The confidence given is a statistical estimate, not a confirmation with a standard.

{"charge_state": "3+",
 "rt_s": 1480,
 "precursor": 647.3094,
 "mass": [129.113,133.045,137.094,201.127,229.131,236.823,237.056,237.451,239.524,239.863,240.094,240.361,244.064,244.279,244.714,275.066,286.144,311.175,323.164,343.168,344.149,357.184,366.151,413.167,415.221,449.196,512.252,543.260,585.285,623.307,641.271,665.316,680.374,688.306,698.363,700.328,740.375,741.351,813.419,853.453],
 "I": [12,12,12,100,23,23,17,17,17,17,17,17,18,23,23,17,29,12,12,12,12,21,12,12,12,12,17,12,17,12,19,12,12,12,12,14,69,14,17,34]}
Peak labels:
512.25	y4
740.38	y6 +VE
853.45	y7 +L
286.14	b3 +DLG
357.18	b4 +A
585.29	b6 +VE
700.33	b7 +D
813.42	b8 +L
201.13	a2
343.17	internal-DLGG
344.15	internal-VED
366.15	internal-YMA
133.05	Imm-C(cam)
Match: DLGAVEDLGGC[Carbamidomethyl]LVEYMAK (good, 90%)
Mods: carbamidomethylation on C11 | Calculated mass: 1938.9067 Da | Precursor error: -0.2 ppm | Share of listed intensity explained: 47%

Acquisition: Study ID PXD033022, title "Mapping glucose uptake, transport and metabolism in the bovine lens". Sample source (organism): Bos taurus. The study maps glucose uptake, transport and metabolism across regions of ex vivo cultured bovine lenses, using MALDI imaging of stable isotope-labelled glucose metabolites over incubation times. A gel-based proteomics arm detects glucose transporters (GLUTs) in micro-dissected epithelium and fibre cell regions of fresh lenses. Digestion of the proteins employed trypsin. Instrument used: TripleTOF 5600.